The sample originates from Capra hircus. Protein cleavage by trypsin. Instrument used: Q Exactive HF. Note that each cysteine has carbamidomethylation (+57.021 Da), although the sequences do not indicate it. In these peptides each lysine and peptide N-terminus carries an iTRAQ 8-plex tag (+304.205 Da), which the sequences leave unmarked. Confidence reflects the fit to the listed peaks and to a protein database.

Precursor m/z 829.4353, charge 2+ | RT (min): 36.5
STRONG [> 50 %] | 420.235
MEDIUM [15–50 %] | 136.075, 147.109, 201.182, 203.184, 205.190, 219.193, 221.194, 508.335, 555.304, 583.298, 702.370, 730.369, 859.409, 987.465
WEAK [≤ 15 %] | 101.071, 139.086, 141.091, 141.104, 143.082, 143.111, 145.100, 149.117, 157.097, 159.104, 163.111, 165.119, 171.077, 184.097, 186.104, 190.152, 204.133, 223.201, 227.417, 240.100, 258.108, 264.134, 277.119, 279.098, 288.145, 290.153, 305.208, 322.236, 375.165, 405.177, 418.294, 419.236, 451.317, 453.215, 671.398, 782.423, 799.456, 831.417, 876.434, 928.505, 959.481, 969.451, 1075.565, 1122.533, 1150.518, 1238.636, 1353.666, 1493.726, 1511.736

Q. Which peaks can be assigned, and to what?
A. 101.07 = Imm-Q; 136.08 = Imm-Y; 258.11 = int EQ; 277.12 = int FE; 305.21 = tag ion; 405.18 = int FEQ; 420.24 = b1; 451.32 = y1; 508.34 = y2; 555.30 = a2; 583.30 = b2; 671.40 = y3; 702.37 = a3; 730.37 = b3; 782.42 = y4-NH3; 799.46 = y4; 831.42 = a4; 859.41 = b4; 928.51 = y5; 969.45 = b5-H2O; 987.47 = b5; 1075.57 = y6; 1122.53 = a6; 1150.52 = b6; 1238.64 = y7

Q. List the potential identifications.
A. DYFEQYGK 99%